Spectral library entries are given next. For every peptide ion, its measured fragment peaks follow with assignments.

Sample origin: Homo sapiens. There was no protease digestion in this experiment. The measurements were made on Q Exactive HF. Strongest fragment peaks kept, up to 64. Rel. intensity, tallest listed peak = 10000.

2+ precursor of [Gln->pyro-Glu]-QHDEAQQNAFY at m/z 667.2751
[
93.166 → 168
101.071 → 391 immonium Q
103.055 → 383
110.072 → 1377 immonium H
118.123 → 222
119.050 → 191
119.408 → 158
120.081 → 10000 immonium F
121.065 → 211
123.044 → 211
129.103 → 2385
130.768 → 190
130.784 → 395
130.794 → 1252
130.807 → 675
136.076 → 3110 immonium Y
136.393 → 186
165.055 → 1196
169.135 → 236
171.076 → 185
173.129 → 228
182.082 → 2891 y1
186.087 → 390 int(NA)
191.118 → 432 int(AF-CO)
217.945 → 234
219.113 → 312 int(AF)
226.118 → 346
243.109 → 464 int(QN)
249.098 → 802 b2
271.919 → 220
314.146 → 247 int(QNA)
329.149 → 2128 y2
337.115 → 291
341.019 → 299
342.998 → 202
355.069 → 273
359.029 → 1454
364.125 → 523 b3
380.995 → 246
399.165 → 237
442.203 → 301 int(AQQN)
465.174 → 392 a4
467.687 → 709 b8 2+
493.167 → 1992 b4
513.243 → 440
523.178 → 487
546.193 → 319 b5-H2O
563.158 → 359
564.206 → 2878 b5
581.231 → 609
674.252 → 428 b6-H2O
692.264 → 3340 b6
757.309 → 370
820.322 → 1973 b7
836.206 → 294
917.336 → 464 b8-NH3
934.362 → 3796 b8
988.376 → 562 b9-NH3
1005.402 → 7856 b9
1053.932 → 375
1095.009 → 340
]
Certainty: 0.99

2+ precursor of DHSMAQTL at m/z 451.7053
[
72.081 → 3887
74.061 → 4116 immonium T
83.715 → 1807
83.721 → 1740
84.045 → 3259 immonium Q-NH3
84.081 → 4521
86.097 → 10000 immonium L/I
100.112 → 1114
101.071 → 1395 immonium Q
102.055 → 1028
110.072 → 2321 immonium H
120.081 → 1093
124.076 → 817
129.102 → 5195
130.781 → 538
130.795 → 784
130.803 → 2343
130.815 → 1215
130.821 → 545
132.102 → 3843 y1
136.076 → 2100
139.124 → 4370
139.820 → 408
143.118 → 463
151.075 → 508
157.134 → 1124
158.118 → 454
159.320 → 446
166.086 → 414
169.134 → 601
185.093 → 521
187.144 → 620
202.118 → 379
210.692 → 539
215.139 → 653 y2-H2O
225.098 → 752 a2
233.150 → 3032 y2
236.066 → 571
253.093 → 4026 b2
266.174 → 3792
301.128 → 416
303.109 → 397
322.114 → 1205 b3-H2O
326.171 → 745
333.155 → 674
340.125 → 1357 b3
354.632 → 476
389.594 → 484
390.167 → 865
434.151 → 1009
434.184 → 1520
434.220 → 3413
471.165 → 1255 b4
497.324 → 626
523.215 → 733
542.204 → 2463 b5
559.230 → 778
670.263 → 616 b6
685.275 → 605
688.263 → 649
693.963 → 701
722.065 → 645
905.304 → 1637
]
Certainty: 0.99